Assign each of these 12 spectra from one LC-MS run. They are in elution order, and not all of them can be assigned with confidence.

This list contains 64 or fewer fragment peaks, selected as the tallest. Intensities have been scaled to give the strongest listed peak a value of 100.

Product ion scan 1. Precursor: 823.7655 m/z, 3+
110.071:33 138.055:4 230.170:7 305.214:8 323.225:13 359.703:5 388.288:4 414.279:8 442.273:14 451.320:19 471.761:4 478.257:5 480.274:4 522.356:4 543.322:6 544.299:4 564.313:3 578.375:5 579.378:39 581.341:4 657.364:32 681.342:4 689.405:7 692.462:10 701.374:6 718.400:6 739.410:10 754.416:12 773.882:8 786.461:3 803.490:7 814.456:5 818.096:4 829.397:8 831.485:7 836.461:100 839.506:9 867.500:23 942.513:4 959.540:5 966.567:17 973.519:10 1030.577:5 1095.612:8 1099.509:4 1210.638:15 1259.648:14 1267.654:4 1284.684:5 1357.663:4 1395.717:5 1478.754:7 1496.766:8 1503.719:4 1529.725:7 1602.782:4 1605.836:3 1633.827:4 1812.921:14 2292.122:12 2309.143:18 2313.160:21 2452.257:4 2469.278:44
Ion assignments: 451.320 is y(1)+; 579.378 is y(2)+; 739.410 is y(3)+; 836.461 is y(4)+; 973.519 is y(5)+; 1259.648 is y(8)+; 1503.719 is y(10)+; 1602.782 is y(11)+; 1812.921 is y(13)+; 442.273 is b(1)+; 543.322 is b(2)+; 657.364 is b(3)+; 754.416 is b(4)+; 867.500 is b(5)+; 966.567 is b(6)+; 1095.612 is b(7)+; 1210.638 is b(8)+; 1267.654 is b(9)+; 1395.717 is b(10)+; 1496.766 is b(11)+; 1633.827 is b(12)+; 1478.754 is b(11)-H2O+; 414.279 is a(1)+; 839.506 is a(5)+; 1605.836 is a(12)+; 818.096 is parent-NH3+++; 2469.278 is parent+; 110.071 is H immonium; 305.214 is cleaved tag
Ranked matches: {"(tmtpro)-HTNPIVEN(deam)GQTHPC(cam)QK(tmtpro)": 0.99}
Mods: a TMTpro tag on the N-terminus, deamidation on N8, carbamidomethylation on C14 and a TMTpro tag on K16
Chemical formula: C93[13C]14H171N27[15N]4O33S
Mass error: +0.8 ppm
Protein: Transportin 3 (Tnpo3, D4AAM0)
Species: Rattus norvegicus
Observed mass: 2468.275 Da
Order taken from the database: none

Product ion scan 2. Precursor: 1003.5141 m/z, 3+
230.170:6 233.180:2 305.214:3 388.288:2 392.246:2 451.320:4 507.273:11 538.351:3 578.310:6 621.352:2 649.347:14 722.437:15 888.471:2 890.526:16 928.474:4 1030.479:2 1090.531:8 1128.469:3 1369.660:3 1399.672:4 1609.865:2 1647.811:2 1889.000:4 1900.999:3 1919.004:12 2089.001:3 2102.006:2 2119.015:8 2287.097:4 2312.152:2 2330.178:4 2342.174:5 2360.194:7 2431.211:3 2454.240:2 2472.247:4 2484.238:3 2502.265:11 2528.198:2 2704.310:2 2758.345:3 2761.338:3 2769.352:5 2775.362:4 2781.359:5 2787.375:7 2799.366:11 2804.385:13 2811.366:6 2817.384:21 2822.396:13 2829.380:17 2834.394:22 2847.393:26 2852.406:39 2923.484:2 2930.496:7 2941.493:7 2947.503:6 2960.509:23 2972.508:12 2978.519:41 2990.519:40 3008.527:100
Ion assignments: 451.320 is y(1)+; 538.351 is y(2)+; 722.437 is y(4)+; 890.526 is y(6)+; 1399.672 is y(11)+; 1919.004 is y(13)+; 2360.194 is y(18)+; 2431.211 is y(19)+; 2502.265 is y(20)+; 392.246 is b(1)+; 507.273 is b(2)+; 578.310 is b(3)+; 649.347 is b(4)+; 888.471 is b(7)+; 1090.531 is b(9)+; 1609.865 is b(11)+; 2119.015 is b(16)+; 2287.097 is b(18)+; 1900.999 is y(13)-H2O+; 2342.174 is y(18)-H2O+; 2484.238 is y(20)-H2O+; 621.352 is a(4)+; 3008.527 is parent+; 305.214 is cleaved tag
Ranked matches: {"(tmtpro)-SDAAPAASDSK(tmtpro)PSSAEPAPSSK(tmtpro) and a calcium ion in place of two protons (+37.947 Da), position not fixed by the fragments": 0.90}
Protein: Brain abundant, membrane attached signal protein 1 (Basp1, A0ABK0LPS0)
Species: Rattus norvegicus
Observed mass: 3007.520 Da

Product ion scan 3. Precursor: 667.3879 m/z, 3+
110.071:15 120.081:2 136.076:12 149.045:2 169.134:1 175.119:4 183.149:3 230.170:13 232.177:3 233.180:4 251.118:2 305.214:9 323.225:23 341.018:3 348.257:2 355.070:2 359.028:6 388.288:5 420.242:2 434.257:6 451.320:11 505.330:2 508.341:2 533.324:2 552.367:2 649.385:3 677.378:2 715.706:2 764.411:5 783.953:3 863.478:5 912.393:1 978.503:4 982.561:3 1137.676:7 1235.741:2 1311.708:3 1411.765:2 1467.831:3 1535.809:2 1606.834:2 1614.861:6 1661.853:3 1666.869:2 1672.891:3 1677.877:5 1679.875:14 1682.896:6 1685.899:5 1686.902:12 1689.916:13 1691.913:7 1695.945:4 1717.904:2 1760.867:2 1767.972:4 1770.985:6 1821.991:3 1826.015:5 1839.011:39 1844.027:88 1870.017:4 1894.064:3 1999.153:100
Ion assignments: 451.320 is y(1)+; 677.378 is y(3)+; 764.411 is y(4)+; 863.478 is y(5)+; 978.503 is y(6)+; 1467.831 is y(8)+; 783.953 is y(9)++; 434.257 is b(1)+; 533.324 is b(2)+; 1137.676 is b(5)+; 505.330 is a(2)+; 305.214 is cleaved tag
Ranked matches: {"(tmtpro)-EVGK(tmtpro)DVSD(-h2o)EK(tmtpro)": 0.15, "(tmtpro)-EVGK(tmtpro)DVSDE(-h2o)K(tmtpro)": 0.15, "(tmtpro)-EVGK(tmtpro)DVS(-h2o)DEK(tmtpro)": 0.05}
The site of the modification is ambiguous.
Observed mass: 1999.142 Da

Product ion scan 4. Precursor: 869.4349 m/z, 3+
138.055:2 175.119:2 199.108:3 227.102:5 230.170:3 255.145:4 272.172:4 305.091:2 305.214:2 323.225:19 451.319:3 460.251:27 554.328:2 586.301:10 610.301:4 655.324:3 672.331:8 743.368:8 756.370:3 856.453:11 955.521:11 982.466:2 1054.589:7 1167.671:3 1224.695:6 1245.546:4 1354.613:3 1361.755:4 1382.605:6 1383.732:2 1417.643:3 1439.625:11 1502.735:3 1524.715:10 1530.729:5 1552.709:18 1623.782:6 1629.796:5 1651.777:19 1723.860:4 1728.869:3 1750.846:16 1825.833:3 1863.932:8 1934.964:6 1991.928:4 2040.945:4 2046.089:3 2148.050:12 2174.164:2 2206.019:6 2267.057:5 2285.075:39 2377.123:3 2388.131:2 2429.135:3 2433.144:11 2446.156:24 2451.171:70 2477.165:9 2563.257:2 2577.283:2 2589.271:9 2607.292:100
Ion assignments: 175.119 is y(1)+; 272.172 is y(2)+; 460.251 is y(4)+; 672.331 is y(6)+; 743.368 is y(7)+; 856.453 is y(8)+; 955.521 is y(9)+; 1054.589 is y(10)+; 1167.671 is y(11)+; 1224.695 is y(12)+; 1361.755 is y(13)+; 1245.546 is b(9)+; 1382.605 is b(10)+; 1439.625 is b(11)+; 1552.709 is b(12)+; 1651.777 is b(13)+; 1750.846 is b(14)+; 1863.932 is b(15)+; 1934.964 is b(16)+; 255.145 is y(2)-NH3+; 1723.860 is y(17)-H2O+; 1354.613 is a(10)+; 1524.715 is a(12)+; 1623.782 is a(13)+; 305.214 is cleaved tag
Ranked matches: {"(tmtpro)-SGC(cam)QQAASEHGLVVIAPDTSPR and a sodium ion in place of a proton (+21.982 Da), position not fixed by the fragments": 0.90}
Protein: S-formylglutathione hydrolase (Esd, B0BNE5)
Species: Rattus norvegicus
Observed mass: 2605.283 Da

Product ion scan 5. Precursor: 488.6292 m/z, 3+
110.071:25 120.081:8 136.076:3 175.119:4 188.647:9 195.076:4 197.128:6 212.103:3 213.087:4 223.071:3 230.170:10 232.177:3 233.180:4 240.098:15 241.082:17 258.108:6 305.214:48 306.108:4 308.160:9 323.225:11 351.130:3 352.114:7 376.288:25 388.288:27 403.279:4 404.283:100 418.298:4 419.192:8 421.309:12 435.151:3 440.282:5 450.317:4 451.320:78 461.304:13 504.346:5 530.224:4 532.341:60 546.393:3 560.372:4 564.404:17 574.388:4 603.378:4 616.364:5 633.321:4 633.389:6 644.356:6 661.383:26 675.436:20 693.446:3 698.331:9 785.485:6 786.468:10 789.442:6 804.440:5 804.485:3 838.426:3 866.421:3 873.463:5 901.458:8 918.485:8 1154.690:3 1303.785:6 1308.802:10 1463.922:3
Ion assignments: 451.320 is y(1)+; 564.404 is y(2)+; 675.436 is y(3)+; 404.283 is b(1)+; 532.341 is b(2)+; 661.383 is b(3)+; 789.442 is b(4)+; 546.393 is y(2)-H2O+; 785.485 is y(4)-H2O+; 786.468 is y(4)-NH3+; 644.356 is b(3)-NH3+; 376.288 is a(1)+; 504.346 is a(2)+; 633.389 is a(3)+; 212.103 is internal-QE(-h2o)-CO; 240.098 is internal-QE(-h2o); 258.108 is internal-QE; 305.214 is cleaved tag
Ranked matches: {"(tmtpro)-VQEQE(-h2o)LK(tmtpro)": 0.90}
Mods: a TMTpro tag on the N-terminus, dehydration on E5 and a TMTpro tag on K7
Chemical formula: C53[13C]14H112N12[15N]4O19
Mass error: +1.2 ppm
Protein: MICOS complex subunit Mic60 (Immt, Q3KR86)
Species: Rattus norvegicus
Observed mass: 1462.866 Da
Order taken from the database: none

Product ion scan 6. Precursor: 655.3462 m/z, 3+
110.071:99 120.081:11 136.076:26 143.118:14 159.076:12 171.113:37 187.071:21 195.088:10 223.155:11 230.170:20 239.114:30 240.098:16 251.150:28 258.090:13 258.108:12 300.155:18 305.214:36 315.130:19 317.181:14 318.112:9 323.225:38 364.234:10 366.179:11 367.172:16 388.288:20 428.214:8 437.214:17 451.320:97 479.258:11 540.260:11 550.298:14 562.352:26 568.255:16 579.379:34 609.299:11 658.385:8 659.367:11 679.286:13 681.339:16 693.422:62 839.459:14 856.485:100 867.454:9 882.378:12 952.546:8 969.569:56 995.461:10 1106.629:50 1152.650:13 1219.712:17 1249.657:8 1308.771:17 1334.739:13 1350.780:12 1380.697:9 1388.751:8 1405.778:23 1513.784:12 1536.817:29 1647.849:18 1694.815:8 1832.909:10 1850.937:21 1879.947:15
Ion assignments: 451.320 is y(1)+; 579.379 is y(2)+; 693.422 is y(3)+; 856.485 is y(4)+; 969.569 is y(5)+; 1106.629 is y(6)+; 1219.712 is y(7)+; 1334.739 is y(8)+; 1405.778 is y(9)+; 1536.817 is y(10)+; 1850.937 is y(13)+; 171.113 is b(2)+; 300.155 is b(3)+; 428.214 is b(4)+; 995.461 is b(9)+; 562.352 is y(2)-NH3+; 839.459 is y(4)-NH3+; 952.546 is y(5)-NH3+; 1388.751 is y(9)-NH3+; 1647.849 is y(11)-NH3+; 143.118 is a(2)+; 159.076 is internal-GE-CO; 187.071 is internal-GE; 223.155 is internal-LH-CO; 240.098 is internal-EQ-H2O; 251.150 is internal-LH; 258.108 is internal-EQ; 315.130 is internal-GEQ; 318.112 is internal-MAD; 364.234 is internal-LHL; 366.179 is internal-DLH; 437.214 is internal-ADLH; 479.258 is internal-DLHL; 110.071 is H immonium; 136.076 is Y immonium; 305.214 is cleaved tag
Ranked matches: {"LGEQMADLHLYNQK(tmtpro)": 0.99}
Mods: a TMTpro tag on K14
Chemical formula: C80[13C]7H139N21[15N]2O26S
Mass error: +0.5 ppm
Protein: protein-ribulosamine 3-kinase (Fn3k, D3ZZU8)
Species: Rattus norvegicus
Observed mass: 1963.017 Da
Order taken from the database: none

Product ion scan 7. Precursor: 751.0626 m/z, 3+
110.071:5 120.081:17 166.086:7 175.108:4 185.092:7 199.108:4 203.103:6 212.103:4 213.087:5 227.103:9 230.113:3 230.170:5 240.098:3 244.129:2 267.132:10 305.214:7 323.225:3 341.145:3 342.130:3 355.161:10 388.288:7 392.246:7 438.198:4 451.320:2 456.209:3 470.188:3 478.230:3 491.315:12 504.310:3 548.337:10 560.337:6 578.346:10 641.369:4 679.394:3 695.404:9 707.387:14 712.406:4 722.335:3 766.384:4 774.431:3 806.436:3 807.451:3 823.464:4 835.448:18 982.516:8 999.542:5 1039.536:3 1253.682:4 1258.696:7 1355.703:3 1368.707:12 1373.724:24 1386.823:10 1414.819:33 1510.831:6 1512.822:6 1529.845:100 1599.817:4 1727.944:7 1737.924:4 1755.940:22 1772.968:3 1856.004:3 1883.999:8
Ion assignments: 166.086 is y(1)+; 267.132 is y(2)+; 722.335 is y(6)+; 392.246 is b(1)+; 491.315 is b(2)+; 578.346 is b(3)+; 707.387 is b(4)+; 835.448 is b(5)+; 982.516 is b(6)+; 1414.819 is b(7)+; 1529.845 is b(8)+; 1755.940 is b(10)+; 1883.999 is b(11)+; 478.230 is y(4)-H2O+; 560.337 is b(3)-H2O+; 1512.822 is b(8)-NH3+; 1737.924 is b(10)-H2O+; 679.394 is a(4)+; 807.451 is a(5)+; 1386.823 is a(7)+; 1727.944 is a(10)+; 1856.004 is a(11)+; 175.108 is internal-TT-CO; 185.092 is internal-DP-CO; 199.108 is internal-PE-CO; 203.103 is internal-TT; 212.103 is internal-QT-H2O; 213.087 is internal-DP; 227.103 is internal-PE; 230.113 is internal-QT; 342.130 is internal-DPE; 355.161 is internal-PEQ; 456.209 is internal-PEQT; 470.188 is internal-DPEQ; 548.337 is internal-K(tmtpro)D; 695.404 is internal-FK(tmtpro)D; 774.431 is internal-K(tmtpro)DPE; 823.464 is internal-QFK(tmtpro)D; 120.081 is F immonium; 305.214 is cleaved tag
Ranked matches: {"(tmtpro)-SVSEQFK(tmtpro)DPEQTTF": 0.99}
Mods: a TMTpro tag on the N-terminus and a TMTpro tag on K7
Chemical formula: C88[13C]14H157N19[15N]4O33
Mass error: -0.2 ppm
Protein: ATPase Get3 (Get3, G3V9T7)
Species: Rattus norvegicus
Observed mass: 2250.166 Da
Specificity: one end was not made by the enzyme
Order taken from the database: P9-E10

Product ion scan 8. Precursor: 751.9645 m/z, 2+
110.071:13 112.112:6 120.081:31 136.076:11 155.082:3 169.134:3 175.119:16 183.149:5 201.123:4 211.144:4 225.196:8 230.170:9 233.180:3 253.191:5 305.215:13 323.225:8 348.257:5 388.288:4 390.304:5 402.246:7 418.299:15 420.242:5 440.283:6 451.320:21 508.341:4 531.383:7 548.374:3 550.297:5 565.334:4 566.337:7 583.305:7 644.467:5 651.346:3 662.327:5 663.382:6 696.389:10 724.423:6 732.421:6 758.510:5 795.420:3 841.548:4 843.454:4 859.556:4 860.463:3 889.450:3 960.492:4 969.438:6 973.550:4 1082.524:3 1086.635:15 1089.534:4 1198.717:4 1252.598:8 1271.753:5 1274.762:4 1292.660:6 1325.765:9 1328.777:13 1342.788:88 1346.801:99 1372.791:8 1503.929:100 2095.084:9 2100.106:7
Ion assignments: 175.119 is y(1)+; 402.246 is y(3)+; 418.299 is b(1)+; 531.383 is b(2)+; 644.467 is b(3)+; 758.510 is b(4)+; 859.556 is b(5)+; 841.548 is b(5)-H2O+; 390.304 is a(1)+; 305.215 is cleaved tag
Ranked matches: {"(tmtpro)-LLLNTLENLR": 0.90}
Mods: a TMTpro tag on the N-terminus
Chemical formula: C61[13C]7H120N16[15N]2O19
Mass error: -0.5 ppm
Observed mass: 1501.914 Da
Specificity: one end was not made by the enzyme
Order taken from the database: L6-E7, N8-L9

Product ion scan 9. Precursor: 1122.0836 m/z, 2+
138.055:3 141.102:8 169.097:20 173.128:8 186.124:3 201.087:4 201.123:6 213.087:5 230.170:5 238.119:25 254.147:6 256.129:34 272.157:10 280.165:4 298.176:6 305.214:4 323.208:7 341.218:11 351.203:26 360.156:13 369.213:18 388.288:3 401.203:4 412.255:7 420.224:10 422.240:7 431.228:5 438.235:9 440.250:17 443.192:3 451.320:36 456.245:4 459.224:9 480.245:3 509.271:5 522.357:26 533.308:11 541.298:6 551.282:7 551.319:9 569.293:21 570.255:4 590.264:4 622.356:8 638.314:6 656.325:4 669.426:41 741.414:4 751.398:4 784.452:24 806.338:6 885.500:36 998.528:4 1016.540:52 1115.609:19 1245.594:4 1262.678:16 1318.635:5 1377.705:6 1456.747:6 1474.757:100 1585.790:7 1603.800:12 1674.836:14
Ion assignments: 451.320 is y(1)+; 522.357 is y(2)+; 669.426 is y(3)+; 784.452 is y(4)+; 885.500 is y(5)+; 1016.540 is y(6)+; 1115.609 is y(7)+; 1262.678 is y(8)+; 1377.705 is y(9)+; 1474.757 is y(10)+; 1603.800 is y(11)+; 1674.836 is y(12)+; 201.123 is b(2)+; 298.176 is b(3)+; 369.213 is b(4)+; 456.245 is b(5)+; 998.528 is y(6)-H2O+; 1456.747 is y(10)-H2O+; 1585.790 is y(11)-H2O+; 280.165 is b(3)-H2O+; 351.203 is b(4)-H2O+; 438.235 is b(5)-H2O+; 551.319 is b(6)-H2O+; 622.356 is b(7)-H2O+; 751.398 is b(8)-H2O+; 173.128 is a(2)+; 341.218 is a(4)+; 141.102 is internal-PA-CO; 169.097 is internal-PA; 201.087 is internal-AE; 213.087 is internal-PD; 238.119 is internal-PAS-H2O; 256.129 is internal-PAS; 360.156 is internal-PDF; 401.203 is internal-SLAE; 440.250 is internal-PASLA; 459.224 is internal-PDFV; 569.293 is internal-PASLAE; 590.264 is internal-PDFVM; 305.214 is cleaved tag
Ranked matches: {"SLPASLAEPDFVMTDFAK(tmtpro)": 0.99}
Mods: a TMTpro tag on K18
Chemical formula: C96[13C]7H160N20[15N]2O31S
Mass error: +0.5 ppm
Protein: Ubiquitin-like modifier-activating enzyme 1 (Uba1, Q5U300)
Species: Rattus norvegicus
Observed mass: 2242.153 Da
Order taken from the database: S1-L2

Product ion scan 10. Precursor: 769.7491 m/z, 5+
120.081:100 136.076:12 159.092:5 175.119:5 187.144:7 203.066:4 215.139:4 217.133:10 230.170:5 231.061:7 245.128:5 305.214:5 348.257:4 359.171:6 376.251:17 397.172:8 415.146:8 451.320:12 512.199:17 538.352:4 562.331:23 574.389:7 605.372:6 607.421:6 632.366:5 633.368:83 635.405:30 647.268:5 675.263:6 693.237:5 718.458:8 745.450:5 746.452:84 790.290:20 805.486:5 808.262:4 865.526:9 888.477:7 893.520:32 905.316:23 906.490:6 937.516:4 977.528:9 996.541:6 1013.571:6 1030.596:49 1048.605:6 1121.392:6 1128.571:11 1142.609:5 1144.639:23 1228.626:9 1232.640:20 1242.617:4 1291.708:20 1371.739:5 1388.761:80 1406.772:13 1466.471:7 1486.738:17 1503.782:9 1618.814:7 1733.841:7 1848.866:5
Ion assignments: 175.119 is y(1)+; 607.421 is y(2)+; 1128.571 is y(6)+; 1242.617 is y(7)+; 1486.738 is y(9)+; 376.251 is b(1)+; 562.331 is b(2)+; 633.368 is b(3)+; 746.452 is b(4)+; 893.520 is b(5)+; 805.486 is y(4)-H3PO4+; 1030.596 is y(6)-H3PO4+; 1144.639 is y(7)-H3PO4+; 1291.708 is y(8)-H3PO4+; 1388.761 is y(9)-H3PO4+; 1503.782 is y(10)-H3PO4+; 1618.814 is y(11)-H3PO4+; 1733.841 is y(12)-H3PO4+; 1848.866 is y(13)-H3PO4+; 348.257 is a(1)+; 605.372 is a(3)+; 718.458 is a(4)+; 865.526 is a(5)+; 203.066 is internal-SD; 217.133 is internal-FP-CO; 231.061 is internal-DD; 245.128 is internal-FP; 359.171 is internal-PFN; 397.172 is internal-PPSD; 415.146 is internal-PSDD; 512.199 is internal-PPSDD; 675.263 is internal-PPSDDY; 693.237 is internal-PSDDYD; 120.081 is F immonium; 136.076 is Y immonium; 159.092 is W immonium; 305.214 is cleaved tag
Ranked matches: {"(tmtpro)-AWALFPPSDDYDDTDDDDPFNPQES(ph)K(tmtpro)R": 0.98}
Mods: a TMTpro tag on the N-terminus, phosphorylation on S25 and a TMTpro tag on K26
Chemical formula: C154[13C]14H241N36[15N]4O61P
Mass error: +0.4 ppm
Protein: Protein tweety homolog 1 (Ttyh1, P0C5X8)
Species: Rattus norvegicus
Observed mass: 3843.709 Da
Order taken from the database: P6-D18, P19-F20, P22-S25

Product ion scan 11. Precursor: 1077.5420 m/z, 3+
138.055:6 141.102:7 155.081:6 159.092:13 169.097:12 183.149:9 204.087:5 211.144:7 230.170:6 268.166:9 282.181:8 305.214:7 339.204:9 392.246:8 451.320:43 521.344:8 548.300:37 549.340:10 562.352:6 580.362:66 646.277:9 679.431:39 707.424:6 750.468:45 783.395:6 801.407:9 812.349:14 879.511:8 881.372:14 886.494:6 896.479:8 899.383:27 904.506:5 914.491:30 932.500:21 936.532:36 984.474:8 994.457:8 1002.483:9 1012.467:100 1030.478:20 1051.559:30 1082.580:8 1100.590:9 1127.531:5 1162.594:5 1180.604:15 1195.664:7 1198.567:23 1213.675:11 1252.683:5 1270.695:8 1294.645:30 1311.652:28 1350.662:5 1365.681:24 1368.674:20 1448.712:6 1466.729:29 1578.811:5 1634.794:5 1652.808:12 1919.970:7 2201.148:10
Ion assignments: 451.320 is y(1)+; 580.362 is y(2)+; 679.431 is y(3)+; 750.468 is y(4)+; 879.511 is y(5)+; 936.532 is y(6)+; 1051.559 is y(7)+; 1180.604 is y(8)+; 1294.645 is y(9)+; 1365.681 is y(10)+; 1466.729 is y(11)+; 1652.808 is y(12)+; 1919.970 is y(15)+; 2201.148 is y(18)+; 392.246 is b(1)+; 646.277 is b(3)+; 1030.478 is b(7)+; 1127.531 is b(8)+; 1198.567 is b(9)+; 1311.652 is b(10)+; 1368.674 is b(11)+; 1578.811 is b(13)+; 562.352 is y(2)-H2O+; 1162.594 is y(8)-H2O+; 1448.712 is y(11)-H2O+; 1634.794 is y(12)-H2O+; 548.300 is b(3)-H3PO4+; 812.349 is b(5)-H2O+; 899.383 is b(6)-H2O+; 932.500 is b(7)-H3PO4+; 1012.467 is b(7)-H2O+; 1100.590 is b(9)-H3PO4+; 1213.675 is b(10)-H3PO4+; 1270.695 is b(11)-H3PO4+; 1350.662 is b(11)-H2O+; 1002.483 is a(7)+; 141.102 is internal-PA-CO; 155.081 is internal-GP; 169.097 is internal-PA; 183.149 is internal-LP-CO; 211.144 is internal-LP; 268.166 is internal-LGP; 282.181 is internal-LPA; 339.204 is internal-PALG; 549.340 is internal-PALGPL; 159.092 is W immonium; 305.214 is cleaved tag
Ranked matches: {"(tmtpro)-SSS(ph)PSSLPALGPLWTANEDGEAVEK(tmtpro)": 0.70, "(tmtpro)-SS(ph)SPSSLPALGPLWTANEDGEAVEK(tmtpro)": 0.25}
The site of the modification is ambiguous.
Protein: GRB10 interacting GYF protein 1 (Gigyf1, A0ABK0LD97)
Species: Rattus norvegicus
Observed mass: 3229.604 Da

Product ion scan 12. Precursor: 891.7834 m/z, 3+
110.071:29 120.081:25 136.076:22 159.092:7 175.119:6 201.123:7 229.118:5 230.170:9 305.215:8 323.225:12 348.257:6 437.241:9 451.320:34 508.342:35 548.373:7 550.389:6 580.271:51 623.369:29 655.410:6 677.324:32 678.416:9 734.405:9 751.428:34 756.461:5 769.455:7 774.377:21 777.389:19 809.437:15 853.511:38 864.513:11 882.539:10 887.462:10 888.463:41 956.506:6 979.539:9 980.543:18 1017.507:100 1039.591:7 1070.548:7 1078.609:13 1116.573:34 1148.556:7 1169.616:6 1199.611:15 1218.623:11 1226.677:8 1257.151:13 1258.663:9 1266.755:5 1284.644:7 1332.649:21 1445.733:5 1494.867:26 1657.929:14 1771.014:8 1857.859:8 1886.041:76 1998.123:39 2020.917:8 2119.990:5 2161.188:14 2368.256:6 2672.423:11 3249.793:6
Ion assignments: 175.119 is y(1)+; 777.389 is y(6)+; 1148.556 is y(9)+; 809.437 is b(4)+; 956.506 is b(5)+; 1070.548 is b(6)+; 1169.616 is b(7)+; 1284.644 is b(8)+; 120.081 is F immonium; 159.092 is W immonium; 305.215 is cleaved tag
Ranked matches: {"(tmtpro)-VFEEFNVDLQEELPSLW(diox)SR": 0.35}
Observed mass: 2672.328 Da

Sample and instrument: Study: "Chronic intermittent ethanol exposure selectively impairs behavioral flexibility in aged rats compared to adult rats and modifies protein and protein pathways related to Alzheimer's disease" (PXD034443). Sample organism: Rattus norvegicus. Sample conditions: material: hippocampus; time: young adult (8 weeks old at start); tmt mix: ethanol gavage and water gavage rats; fraction: 20. The sample was digested using trypsin. MS instrument: Q Exactive HF.